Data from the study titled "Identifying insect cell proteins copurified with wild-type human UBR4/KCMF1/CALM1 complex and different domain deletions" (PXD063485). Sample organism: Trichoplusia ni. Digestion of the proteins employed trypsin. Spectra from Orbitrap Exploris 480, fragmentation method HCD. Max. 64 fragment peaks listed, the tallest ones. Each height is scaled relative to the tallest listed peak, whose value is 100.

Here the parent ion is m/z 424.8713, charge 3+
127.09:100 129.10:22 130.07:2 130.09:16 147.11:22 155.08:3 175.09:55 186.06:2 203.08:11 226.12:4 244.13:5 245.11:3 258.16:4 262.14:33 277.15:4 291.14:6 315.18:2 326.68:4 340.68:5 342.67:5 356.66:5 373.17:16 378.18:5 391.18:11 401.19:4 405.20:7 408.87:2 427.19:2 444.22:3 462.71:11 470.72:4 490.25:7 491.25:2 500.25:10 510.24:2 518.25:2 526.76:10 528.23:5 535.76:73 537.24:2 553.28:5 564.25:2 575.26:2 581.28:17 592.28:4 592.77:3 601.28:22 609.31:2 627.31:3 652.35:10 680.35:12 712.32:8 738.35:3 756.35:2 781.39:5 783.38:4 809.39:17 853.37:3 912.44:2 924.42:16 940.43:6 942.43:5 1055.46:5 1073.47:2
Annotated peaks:
y(9)(2+): 535.76
a(2): 175.09
y(2): 262.14
y(1): 147.11
y(1)-H2O: 129.10
y(10)(2+): 601.28
y(1)-NH3: 130.09
y(3)-H2O: 373.17
b(2): 203.08
y(3): 391.18
y(8)(2+): 500.25
y(9)-H2O(2+): 526.76
y(4): 490.25
y(2)-H2O: 244.13
y(10)-H2O(2+): 592.28
y(10)(3+): 401.19
y(2)-NH3: 245.11
y(5): 627.31
y(10)-NH3(2+): 592.77
internal-ASRE: 444.22
y(8)-H2O(2+): 491.25
y(6): 756.35
internal-SREH: 510.24
internal-ASR: 315.18
Interpretation: AMASREHVEDK (0.99)
Modifications: none | Molecular formula: C51H85N17O19S | Explained intensity: 52% | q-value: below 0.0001 | From protein: Tropomyosin-2 isoform X3 (LOC113503341, A0A7E5WLK9) | Species: Trichoplusia ni | Observed mass: 1271.592 Da